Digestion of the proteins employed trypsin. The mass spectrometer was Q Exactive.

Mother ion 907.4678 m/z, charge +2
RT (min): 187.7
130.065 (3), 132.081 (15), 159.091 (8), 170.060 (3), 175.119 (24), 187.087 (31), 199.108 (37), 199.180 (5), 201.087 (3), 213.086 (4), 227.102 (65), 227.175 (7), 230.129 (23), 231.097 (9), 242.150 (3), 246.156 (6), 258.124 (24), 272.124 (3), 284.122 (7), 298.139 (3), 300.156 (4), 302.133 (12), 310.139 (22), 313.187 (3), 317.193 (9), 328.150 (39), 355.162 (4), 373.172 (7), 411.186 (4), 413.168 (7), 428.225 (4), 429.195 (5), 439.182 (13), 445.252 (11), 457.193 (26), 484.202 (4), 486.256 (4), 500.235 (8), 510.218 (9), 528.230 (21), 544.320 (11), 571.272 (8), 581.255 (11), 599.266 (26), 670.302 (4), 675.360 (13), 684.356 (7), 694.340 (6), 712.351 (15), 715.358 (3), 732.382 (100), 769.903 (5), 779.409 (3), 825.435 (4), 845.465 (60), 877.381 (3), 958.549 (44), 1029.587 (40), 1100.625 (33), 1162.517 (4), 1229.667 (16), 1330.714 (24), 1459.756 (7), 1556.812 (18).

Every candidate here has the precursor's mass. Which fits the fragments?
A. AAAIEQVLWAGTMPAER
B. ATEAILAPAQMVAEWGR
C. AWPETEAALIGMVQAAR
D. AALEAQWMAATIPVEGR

C; AWPETEAALIGMVQAAR.

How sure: 0.95
Labelled peaks:
732.382	y7+
227.102	internal PE
845.465	y8+
958.549	y9+
1029.587	y10+
328.150	internal PET
199.108	internal PE-CO
1100.625	y11+
599.266	internal PETEAA
457.193	internal PETE
258.124	b2+
1330.714	y13+
175.119	y1+
230.129	a2+
310.139	internal PET-H2O
528.230	internal PETEA
1556.812	y15+
1229.667	y12+
675.360	y6+
302.133	internal TEA
544.320	y5+
445.252	y4+
231.097	internal ET
317.193	y3+
159.091	imm(W)
227.175	internal LI
284.122	internal TEA-H2O
1459.756	y14+
373.172	internal TEAA
246.156	y2+
199.180	internal LI-CO
769.903	y15-H2O++
213.086	internal ET-H2O
428.225	y4-NH3+
272.124	internal EAA
715.358	y7-NH3+
201.087	internal EA